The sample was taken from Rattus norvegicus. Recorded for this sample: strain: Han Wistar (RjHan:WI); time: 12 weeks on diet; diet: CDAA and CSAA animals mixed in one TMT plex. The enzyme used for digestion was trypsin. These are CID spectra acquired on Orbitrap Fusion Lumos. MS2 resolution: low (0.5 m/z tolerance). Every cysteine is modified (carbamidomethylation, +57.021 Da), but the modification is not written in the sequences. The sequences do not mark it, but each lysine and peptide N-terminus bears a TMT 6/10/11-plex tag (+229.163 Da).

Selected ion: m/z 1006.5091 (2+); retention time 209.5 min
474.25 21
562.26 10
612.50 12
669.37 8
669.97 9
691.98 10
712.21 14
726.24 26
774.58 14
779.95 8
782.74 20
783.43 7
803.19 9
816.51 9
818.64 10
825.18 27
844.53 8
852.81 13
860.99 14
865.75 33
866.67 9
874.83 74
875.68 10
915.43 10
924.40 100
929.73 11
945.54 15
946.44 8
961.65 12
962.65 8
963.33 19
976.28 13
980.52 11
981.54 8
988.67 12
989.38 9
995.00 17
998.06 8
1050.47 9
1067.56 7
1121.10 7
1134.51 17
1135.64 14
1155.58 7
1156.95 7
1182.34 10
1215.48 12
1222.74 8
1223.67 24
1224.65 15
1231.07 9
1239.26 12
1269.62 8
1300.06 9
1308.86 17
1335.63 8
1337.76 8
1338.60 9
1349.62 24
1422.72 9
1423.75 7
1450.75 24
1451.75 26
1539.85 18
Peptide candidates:
- EDSRLDYDNIPTVVF (very strong)
Modifications: only the fixed ones; Formula: C87[13C]4H139N20[15N]O30; Calculated monoisotopic mass: 2011.0101 Da; Explained intensity: 43%; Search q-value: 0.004; Organism: Rattus norvegicus; Neutral mass: 2011.004 Da; Residues the ladder does not order: E1-D2, R4-D6, Y7-D8, T12-V13
Annotation: b2 at 474.25 | y5 at 562.26 | b8++ at 612.50 | b9++ at 669.37 | b11++ at 774.58 | b13-H2O++ at 865.75 | b13++ at 874.83 | b14++ at 924.40 | b6 at 945.54 | b6 13C at 946.44 | y9 at 1067.56 | b8 at 1223.67 | b8 13C at 1224.65 | b9 at 1337.76 | a10 at 1422.72 | b10 at 1450.75 | y12 at 1451.75